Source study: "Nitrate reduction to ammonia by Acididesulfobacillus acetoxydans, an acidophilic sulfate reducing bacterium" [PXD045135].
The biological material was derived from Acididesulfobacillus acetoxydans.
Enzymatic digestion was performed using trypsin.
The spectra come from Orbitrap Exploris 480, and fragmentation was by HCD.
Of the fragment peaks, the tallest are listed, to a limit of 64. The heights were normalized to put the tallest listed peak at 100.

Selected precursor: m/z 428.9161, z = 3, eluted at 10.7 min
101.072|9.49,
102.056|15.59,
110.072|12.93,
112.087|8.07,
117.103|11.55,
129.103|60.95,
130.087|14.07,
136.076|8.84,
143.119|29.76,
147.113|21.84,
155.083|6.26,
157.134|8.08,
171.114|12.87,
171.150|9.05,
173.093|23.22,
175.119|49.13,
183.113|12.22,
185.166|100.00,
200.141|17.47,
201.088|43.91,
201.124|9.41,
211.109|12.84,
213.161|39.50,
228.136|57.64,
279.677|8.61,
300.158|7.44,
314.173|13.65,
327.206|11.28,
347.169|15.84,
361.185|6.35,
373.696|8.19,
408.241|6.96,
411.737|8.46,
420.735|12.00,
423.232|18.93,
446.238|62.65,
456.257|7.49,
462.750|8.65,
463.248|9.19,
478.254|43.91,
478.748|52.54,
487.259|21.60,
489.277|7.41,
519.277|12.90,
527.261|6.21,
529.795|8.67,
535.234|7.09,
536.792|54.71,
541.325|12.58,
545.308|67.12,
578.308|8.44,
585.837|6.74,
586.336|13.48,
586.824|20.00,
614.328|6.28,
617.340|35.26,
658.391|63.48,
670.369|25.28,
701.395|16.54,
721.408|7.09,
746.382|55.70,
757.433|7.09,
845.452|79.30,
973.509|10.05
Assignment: LVVQVEGAKGER (almost certain)
Calculated monoisotopic mass: 1283.7197 Da
Backbone bonds with an ion: 9 of 11
Protein match: Dihydrolipoyl dehydrogenase (DEACI_0206, A0A8S0Y4F7)
Protein positions: 304-315
Organism: Acididesulfobacillus acetoxydans
Precursor neutral mass: 1283.726 Da
Interpreted peaks: y1 175.119, y3 361.185, y4 489.277, y6 617.340, y7 746.382, y7++ 373.696, y8 845.452, y8++ 423.232, y9 973.509, y9++ 487.259, y10++ 536.792, y11++ 586.336, b2 213.161, y9-H2O++ 478.254, y9-NH3++ 478.748, a2 185.166, int(AK) 200.141, int(VQ) 228.136, int(VVQ) 327.206, imm. Q 101.072, imm. E 102.056, imm. R-NH3 112.087
Probably mixed in: AEIVVGDR/2 at m/z 429.74, with b2 201.088, b3 314.173, y3 347.169, y4 446.238, y5 545.308, y6 658.391